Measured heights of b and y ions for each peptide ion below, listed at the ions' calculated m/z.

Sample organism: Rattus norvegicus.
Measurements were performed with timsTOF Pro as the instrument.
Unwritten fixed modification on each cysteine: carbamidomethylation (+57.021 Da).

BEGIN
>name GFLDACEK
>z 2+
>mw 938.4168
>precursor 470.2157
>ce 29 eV
peak_mz | Abundance | assignment
318.181 | 57 | b3
436.186 | 64 | y3
507.223 | 73 | y4
622.250 | 100 | y5
735.334 | 65 | y6
END

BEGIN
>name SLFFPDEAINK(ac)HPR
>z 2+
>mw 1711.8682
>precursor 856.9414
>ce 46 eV
peak_mz | Abundance | assignment
201.123 | 20 | b2
272.172 | 24 | y2
348.192 | 84 | b3
409.231 | 22 | y3
495.260 | 18 | b4
579.336 | 16 | y4
592.313 | 6 | b5
693.379 | 45 | y5
707.340 | 3 | b6
806.463 | 29 | y6
836.383 | 6 | b7
877.500 | 35 | y7
907.420 | 8 | b8
1006.543 | 29 | y8
1020.504 | 4 | b9
1121.570 | 17 | y9
1134.547 | 2 | b10
1218.623 | 100 | y10
1304.652 | 4 | b11
1365.691 | 12 | y11
1441.711 | 5 | b12
1512.759 | 5 | y12
1538.764 | 6 | b13
END

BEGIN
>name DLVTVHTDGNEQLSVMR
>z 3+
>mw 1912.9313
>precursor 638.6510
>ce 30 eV
peak_mz | Abundance | assignment
229.118 | 81 | b2
591.275 | 78 | b11 2+
605.344 | 52 | y5
733.403 | 65 | y6
793.883 | 74 | y14 2+
843.417 | 100 | y15 2+
976.488 | 23 | y8
1181.543 | 66 | b11
END